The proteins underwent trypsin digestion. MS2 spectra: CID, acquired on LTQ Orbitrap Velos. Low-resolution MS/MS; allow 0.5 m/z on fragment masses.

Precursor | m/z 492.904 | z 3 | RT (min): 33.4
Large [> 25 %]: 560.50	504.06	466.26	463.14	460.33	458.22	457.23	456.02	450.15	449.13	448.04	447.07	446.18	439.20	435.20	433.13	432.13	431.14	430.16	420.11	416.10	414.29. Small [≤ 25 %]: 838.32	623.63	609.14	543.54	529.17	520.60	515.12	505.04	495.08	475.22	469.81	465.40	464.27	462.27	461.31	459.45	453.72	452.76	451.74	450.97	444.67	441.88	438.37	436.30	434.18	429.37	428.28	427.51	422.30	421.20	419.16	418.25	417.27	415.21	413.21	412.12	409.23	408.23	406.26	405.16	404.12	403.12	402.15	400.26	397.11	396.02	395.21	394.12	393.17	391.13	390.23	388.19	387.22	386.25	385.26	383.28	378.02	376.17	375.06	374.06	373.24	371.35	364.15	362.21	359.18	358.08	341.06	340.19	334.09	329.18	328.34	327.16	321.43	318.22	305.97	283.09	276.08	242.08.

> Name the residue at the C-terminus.
Arginine, i.e. R.

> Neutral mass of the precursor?
1475.690 Da, the result of (m/z minus 1.00728) times 3.

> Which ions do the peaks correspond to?
276.08 = y2 +TR | 420.11 = y4 +GS | 504.06 = y10^2 | 560.50 = y11^2 +I | 358.08 = b2 +Y(+79.97)N | 430.16 = b7^2

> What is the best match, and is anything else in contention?
Y(+79.97)NIPHGPVVGSTR
Certainty: 0.85

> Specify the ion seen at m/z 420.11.
The signal at m/z 420.11 is annotated y4: the last 4 residues (GSTR), charge 1+.

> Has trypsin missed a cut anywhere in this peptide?
Missed sites: 0.

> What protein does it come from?
Emerin (EMD, P50402), residues 19 to 31.

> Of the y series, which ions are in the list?
y2, y4, y10 and y11.